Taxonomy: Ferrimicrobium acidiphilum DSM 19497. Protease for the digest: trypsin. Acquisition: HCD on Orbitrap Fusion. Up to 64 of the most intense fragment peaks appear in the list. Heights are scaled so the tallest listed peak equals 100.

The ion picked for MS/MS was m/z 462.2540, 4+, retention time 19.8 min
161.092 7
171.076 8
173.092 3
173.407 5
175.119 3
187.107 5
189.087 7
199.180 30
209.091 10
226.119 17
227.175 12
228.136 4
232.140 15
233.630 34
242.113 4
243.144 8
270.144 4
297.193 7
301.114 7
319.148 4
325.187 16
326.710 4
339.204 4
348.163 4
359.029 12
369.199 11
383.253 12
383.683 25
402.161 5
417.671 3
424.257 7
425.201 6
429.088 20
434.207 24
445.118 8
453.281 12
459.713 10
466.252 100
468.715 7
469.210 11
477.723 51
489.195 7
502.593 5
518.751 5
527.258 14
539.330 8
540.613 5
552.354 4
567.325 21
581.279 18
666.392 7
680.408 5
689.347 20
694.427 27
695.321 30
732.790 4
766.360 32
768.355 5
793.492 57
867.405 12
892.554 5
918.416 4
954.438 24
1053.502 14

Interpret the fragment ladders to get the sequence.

Precursor: m/z 462.2540; charge: 4+; neutral mass: 1844.987 Da.

y series, read from the C-terminus, starting from water plus a proton (19.018):
y1 175.119: +156.101 = R
y2 232.140: +57.021 = G
y3 369.199: +137.059 = H
y4 466.252: +97.053 = P
y5 581.279: +115.027 = D
y6 695.321: +114.042 = N
y7 766.360: +71.039 = A
y8 867.405: +101.045 = T
y9 954.438: +87.033 = S
y10 1053.502: +99.064 = V
Final y -> MH+: 792.49 = an unresolved gap

Series: b; read from: N-terminus; start: a proton (1.007):
b2 227.175: +226.168 = maybe L/I + L/I
b 694.427: +467.252 = an unresolved gap
b 793.492: +99.065 = V
b 892.554: +99.062 = V

The steps fix {226.168}{467.252}VVSTANDPHGR, where a mass stands for residues that they leave open.

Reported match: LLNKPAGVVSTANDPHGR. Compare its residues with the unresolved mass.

226.168: LL, 226.168 by calculation
467.252: NKPAG, 467.249 by calculation
Its calculated mass is 1844.986 Da, and the precursor gives 1844.987.

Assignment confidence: 99%
Identified fragments:
  161.092 int(ST-CO)
  171.076 int(ST-H2O)
  173.092 int(TA)
  175.119 y1
  187.107 int(VS)
  189.087 int(ST)
  199.180 a2
  226.119 int(PAG)
  227.175 b2
  228.136 int(LN)
  232.140 y2
  233.630 y4++
  243.144 int(NK)
  297.193 int(KPA)
  301.114 int(AND)
  325.187 int(PAGV)
  339.204 b7-NH3++
  348.163 y6++
  369.199 y3
  383.683 y7++
  402.161 int(TAND)
  424.257 int(PAGVV)
  425.201 y8-H2O++
  434.207 y8++
  453.281 int(LNKP)
  466.252 y4
  468.715 y9-H2O++
  469.210 y9-NH3++
  477.723 y9++
  502.593 y15+++
  527.258 y10++
  540.613 y16+++
  581.279 y5
  689.347 y14++
  694.427 b7
  695.321 y6
  766.360 y7
  793.492 b8
  867.405 y8
  892.554 b9
  954.438 y9
  1053.502 y10